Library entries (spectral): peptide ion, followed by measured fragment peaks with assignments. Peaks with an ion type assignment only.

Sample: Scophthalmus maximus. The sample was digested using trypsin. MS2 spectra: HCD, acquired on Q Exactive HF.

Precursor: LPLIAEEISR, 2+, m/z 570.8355
175.119 | 10% = y1
183.149 | 47% = a2
199.181 | 7% = internal-LI-CO
211.144 | 65% = b2
227.176 | 4% = internal-LI
262.152 | 6% = y2
324.228 | 37% = b3
375.234 | 5% = y3
395.265 | 5% = internal-PLIA
409.317 | 8% = a4
437.311 | 6% = b4
504.275 | 9% = y4
514.293 | 83% = y9++
633.321 | 24% = y5
704.357 | 100% = y6
817.441 | 83% = y7
930.524 | 63% = y8
1027.582 | 23% = y9
Certainty: very high

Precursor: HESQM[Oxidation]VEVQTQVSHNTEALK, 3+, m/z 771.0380
110.071 | 75% = imm H
129.102 | 29% = y1-H2O
130.086 | 24% = y1-NH3
147.113 | 48% = y1
239.114 | 22% = a2
249.098 | 15% = b2-H2O
260.197 | 17% = y2
267.109 | 82% = b2
315.121 | 21% = b5++
331.236 | 16% = y3
364.656 | 19% = b6++
429.175 | 27% = b7++
450.234 | 15% = y8++
478.708 | 23% = b8++
584.259 | 17% = b10-H2O++
593.266 | 22% = b10++
614.320 | 21% = y11++
629.234 | 20% = b5
675.371 | 21% = y6
749.706 | 100% = parent-CH4SO+++
765.034 | 45% = parent-H2O+++
812.424 | 26% = y7
857.344 | 61% = b7
899.457 | 79% = y8
956.410 | 43% = b8
998.523 | 43% = y9
1023.008 | 42% = y18++
1026.465 | 47% = b18++
1083.010 | 18% = b19++
1084.477 | 26% = b9
1087.532 | 25% = y19++
1126.586 | 26% = y10
1227.631 | 42% = y11
1355.704 | 19% = y12
Certainty: very high